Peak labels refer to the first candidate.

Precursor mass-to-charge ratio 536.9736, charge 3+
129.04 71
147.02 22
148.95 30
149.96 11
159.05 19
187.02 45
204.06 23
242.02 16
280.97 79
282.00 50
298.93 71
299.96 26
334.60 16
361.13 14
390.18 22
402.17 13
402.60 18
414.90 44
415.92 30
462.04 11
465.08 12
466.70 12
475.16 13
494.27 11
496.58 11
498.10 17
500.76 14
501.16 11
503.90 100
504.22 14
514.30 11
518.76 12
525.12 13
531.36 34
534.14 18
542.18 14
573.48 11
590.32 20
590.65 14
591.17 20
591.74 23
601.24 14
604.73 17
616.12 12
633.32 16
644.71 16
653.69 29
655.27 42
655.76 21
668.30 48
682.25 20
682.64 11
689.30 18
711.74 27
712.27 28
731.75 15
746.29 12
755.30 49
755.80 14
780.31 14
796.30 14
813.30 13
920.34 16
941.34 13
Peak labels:
  147.02 y_1
  204.06 y_2
  402.17 y_4
  668.30 y_6
  334.60 y_6++
  796.30 y_7
  534.14 y_10++
  591.74 y_11++
  655.27 y_12++
  711.74 y_13++
  755.30 y_14++
  503.90 y_14+++
  187.02 b_2
  542.18 b_5
  604.73 b_11++
  653.69 b_12++
  731.75 b_14++
  129.04 y_1-H2O
  159.05 a_2
  514.30 a_5 or y_5-NH3
Top candidate: VSLKNGTLQHEVVGK
P(correct): 0.99
PTMs: none
Molecular formula: C70H121N21O22
Theoretical neutral mass: 1607.8995 Da
Error: -0.3 ppm
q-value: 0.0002
Species: Cupriavidus necator

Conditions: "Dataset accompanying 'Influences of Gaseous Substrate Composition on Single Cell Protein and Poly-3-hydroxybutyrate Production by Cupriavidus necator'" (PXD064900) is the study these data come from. Taxonomy: Cupriavidus necator H16. Cell lysis and trypsin digestion by pressure cycling; nanoLC 240 min on Ultimate 3000 with Orbitrap Fusion Lumos, data-dependent OT-IT acquisition; label-free quantification in Proteome Discoverer. Experimental condition: strain: H16 (ATCC 17699); material: cell pellet; medium: defined minimal medium DSM 55 modified. Proteins were digested with trypsin. The instrument in this experiment was Orbitrap Fusion Lumos. Fragments were measured at unit resolution, so match them within 0.5 m/z.